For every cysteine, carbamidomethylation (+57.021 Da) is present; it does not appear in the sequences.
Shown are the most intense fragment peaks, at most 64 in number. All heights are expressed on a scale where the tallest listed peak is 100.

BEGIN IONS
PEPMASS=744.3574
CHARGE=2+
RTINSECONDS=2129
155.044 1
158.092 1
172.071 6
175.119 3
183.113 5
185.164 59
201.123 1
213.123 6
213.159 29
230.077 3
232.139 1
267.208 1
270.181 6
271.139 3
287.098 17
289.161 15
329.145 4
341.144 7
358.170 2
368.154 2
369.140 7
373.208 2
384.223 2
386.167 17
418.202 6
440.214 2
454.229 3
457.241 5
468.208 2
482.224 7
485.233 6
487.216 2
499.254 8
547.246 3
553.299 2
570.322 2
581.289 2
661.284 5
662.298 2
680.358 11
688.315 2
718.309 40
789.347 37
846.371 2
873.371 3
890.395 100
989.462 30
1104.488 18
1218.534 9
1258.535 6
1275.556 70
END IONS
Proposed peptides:
  IVGNDVTAGNEEGGR - 99%
Modifications: none | Calculated monoisotopic mass: 1486.7012 Da | Matched intensity: 88% | Bonds covered: 13 of 14 | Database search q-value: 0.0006
Ion assignments: 175.12 = y1 | 232.14 = y2 | 289.16 = y3 | 418.20 = y4 | 547.25 = y5 | 661.28 = y6 | 718.31 = y7 | 789.35 = y8 | 890.40 = y9 | 989.46 = y10 | 1104.49 = y11 | 1218.53 = y12 | 1275.56 = y13 | 213.16 = b2 | 270.18 = b3 | 384.22 = b4 | 499.25 = b5 | 158.09 = y1-17 | 386.17 = y8-18^2+ | 873.37 = y9-17 | 1258.54 = y13-17 | 482.22 = b5-17 | 581.29 = b6-17 | 185.16 = a2 | 172.07 = int(GN) | 183.11 = int(VT-18) | 201.12 = int(VT) | 230.08 = int(ND) | 271.14 = int(VGN) | 287.10 = int(GND) | 329.15 = int(NDV)

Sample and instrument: Proteins were digested with trypsin. The instrument was Q Exactive.